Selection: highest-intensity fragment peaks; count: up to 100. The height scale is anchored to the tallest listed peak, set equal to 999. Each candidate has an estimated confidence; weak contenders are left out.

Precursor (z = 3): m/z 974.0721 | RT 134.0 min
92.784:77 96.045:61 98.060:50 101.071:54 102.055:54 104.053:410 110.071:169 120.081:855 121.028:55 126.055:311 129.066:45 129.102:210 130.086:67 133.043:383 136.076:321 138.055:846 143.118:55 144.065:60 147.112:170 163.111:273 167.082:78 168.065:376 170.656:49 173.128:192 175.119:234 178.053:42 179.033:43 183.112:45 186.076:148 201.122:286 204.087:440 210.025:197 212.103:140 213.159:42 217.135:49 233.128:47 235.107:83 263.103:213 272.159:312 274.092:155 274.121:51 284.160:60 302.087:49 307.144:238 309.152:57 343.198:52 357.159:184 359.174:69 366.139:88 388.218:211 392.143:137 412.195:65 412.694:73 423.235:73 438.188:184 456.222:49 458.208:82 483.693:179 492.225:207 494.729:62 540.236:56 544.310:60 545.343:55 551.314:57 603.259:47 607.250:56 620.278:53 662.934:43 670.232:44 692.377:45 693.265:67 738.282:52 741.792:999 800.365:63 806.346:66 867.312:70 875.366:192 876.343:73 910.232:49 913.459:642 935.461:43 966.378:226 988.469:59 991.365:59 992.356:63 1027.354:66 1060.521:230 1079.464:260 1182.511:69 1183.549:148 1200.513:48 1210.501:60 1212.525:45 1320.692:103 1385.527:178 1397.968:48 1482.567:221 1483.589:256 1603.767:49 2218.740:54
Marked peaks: [(147.112, "y1 +K"), (307.144, "y2 +C[Carbamidomethyl]"), (492.225, "y4 +GQ"), (607.250, "y5 +D"), (738.282, "y6 +M"), (1027.354, "y8 +C[Carbamidomethyl]E"), (1385.527, "y11 +PNF"), (693.265, "y11++"), (1482.567, "y12 +P"), (741.792, "y12++"), (357.159, "b3 +C[Carbamidomethyl]PV"), (458.208, "b4 +T"), (806.346, "b7 +YGQ"), (966.378, "b8 +C[Carbamidomethyl]"), (1079.464, "b9 +L"), (1210.501, "b10 +M"), (129.102, "y1-H2O"), (130.086, "y1-NH3"), (603.259, "b5-H2O"), (133.043, "a1"), (1182.511, "a10"), (359.174, "internal MLN"), (456.222, "internal PPNF"), (101.071, "imm. Q"), (102.055, "imm. E"), (104.053, "imm. M"), (120.081, "imm. F"), (136.076, "imm. Y")]
Likeliest peptide: C[Carbamidomethyl]PVTYGQC[Carbamidomethyl]LMLNPPNFC[Carbamidomethyl]EMDGQC[Carbamidomethyl]K as its M+1 isotope
Conf.: 0.80
Competing matches: C[Carbamidomethyl]PVTYGQC[Carbamidomethyl]LMLN[Deamidated]PPNFC[Carbamidomethyl]EMDGQC[Carbamidomethyl]K (0.10)
Either deamidation, or the instrument picked a heavier isotope.
Measured neutral mass: 2919.194 Da (M+1 peak)

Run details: Sample species: Homo sapiens. Proteins were digested with trypsin. Fragmentation | HCD.